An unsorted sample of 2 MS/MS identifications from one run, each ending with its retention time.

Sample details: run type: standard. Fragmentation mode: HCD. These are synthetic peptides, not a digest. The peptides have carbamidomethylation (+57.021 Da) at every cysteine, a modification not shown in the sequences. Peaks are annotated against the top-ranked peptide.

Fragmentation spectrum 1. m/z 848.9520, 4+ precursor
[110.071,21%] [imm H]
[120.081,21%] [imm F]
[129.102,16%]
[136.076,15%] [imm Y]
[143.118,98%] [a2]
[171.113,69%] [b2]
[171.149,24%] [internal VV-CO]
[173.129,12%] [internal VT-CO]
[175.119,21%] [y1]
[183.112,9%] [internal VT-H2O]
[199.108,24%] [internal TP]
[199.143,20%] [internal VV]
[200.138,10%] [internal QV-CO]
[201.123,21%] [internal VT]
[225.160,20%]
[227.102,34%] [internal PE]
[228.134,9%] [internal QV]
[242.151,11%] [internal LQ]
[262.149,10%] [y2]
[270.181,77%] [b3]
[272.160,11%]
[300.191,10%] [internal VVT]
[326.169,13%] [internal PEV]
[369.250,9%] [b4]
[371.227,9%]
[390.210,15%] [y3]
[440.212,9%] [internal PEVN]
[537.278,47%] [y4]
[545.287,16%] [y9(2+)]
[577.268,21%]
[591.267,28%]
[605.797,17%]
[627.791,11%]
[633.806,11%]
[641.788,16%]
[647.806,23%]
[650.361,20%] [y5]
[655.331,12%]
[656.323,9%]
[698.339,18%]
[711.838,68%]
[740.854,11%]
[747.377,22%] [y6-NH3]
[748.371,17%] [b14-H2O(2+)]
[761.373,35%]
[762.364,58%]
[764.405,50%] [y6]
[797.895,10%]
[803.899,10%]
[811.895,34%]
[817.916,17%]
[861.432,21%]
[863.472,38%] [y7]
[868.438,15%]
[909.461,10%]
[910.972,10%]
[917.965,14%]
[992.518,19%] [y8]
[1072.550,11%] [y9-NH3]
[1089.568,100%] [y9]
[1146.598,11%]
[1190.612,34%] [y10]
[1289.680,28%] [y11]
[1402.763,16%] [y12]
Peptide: GIVVTPDGNFHRGYHLQVLVTPEVNLFQSR, firm
tR = 45.9 min

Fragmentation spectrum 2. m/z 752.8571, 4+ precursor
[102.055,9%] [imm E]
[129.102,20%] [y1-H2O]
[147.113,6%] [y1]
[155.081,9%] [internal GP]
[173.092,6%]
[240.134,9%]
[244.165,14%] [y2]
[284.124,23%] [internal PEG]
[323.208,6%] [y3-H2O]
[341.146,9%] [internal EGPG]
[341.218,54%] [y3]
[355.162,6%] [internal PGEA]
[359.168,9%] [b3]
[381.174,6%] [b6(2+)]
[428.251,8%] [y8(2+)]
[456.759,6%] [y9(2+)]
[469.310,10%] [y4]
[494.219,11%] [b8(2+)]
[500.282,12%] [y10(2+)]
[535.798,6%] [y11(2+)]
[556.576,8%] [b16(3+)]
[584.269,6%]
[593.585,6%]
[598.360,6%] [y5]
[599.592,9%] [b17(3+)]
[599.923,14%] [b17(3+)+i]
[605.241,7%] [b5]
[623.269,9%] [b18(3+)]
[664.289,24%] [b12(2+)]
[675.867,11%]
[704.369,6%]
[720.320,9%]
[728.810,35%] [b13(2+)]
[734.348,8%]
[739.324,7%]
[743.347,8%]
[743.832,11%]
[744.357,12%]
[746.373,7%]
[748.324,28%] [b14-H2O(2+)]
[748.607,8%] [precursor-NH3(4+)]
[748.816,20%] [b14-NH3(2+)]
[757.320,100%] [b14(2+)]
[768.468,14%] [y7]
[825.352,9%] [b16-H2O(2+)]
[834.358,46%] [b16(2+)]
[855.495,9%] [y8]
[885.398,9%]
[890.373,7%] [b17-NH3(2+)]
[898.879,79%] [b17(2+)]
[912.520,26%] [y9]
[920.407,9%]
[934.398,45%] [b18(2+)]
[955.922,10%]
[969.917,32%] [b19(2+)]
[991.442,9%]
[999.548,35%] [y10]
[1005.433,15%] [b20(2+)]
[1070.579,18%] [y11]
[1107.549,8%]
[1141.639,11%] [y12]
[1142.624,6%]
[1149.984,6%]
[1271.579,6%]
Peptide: RSDMDRPEGPGEEGPGEAAASGSGLEKPPK, firm
tR = 23.5 min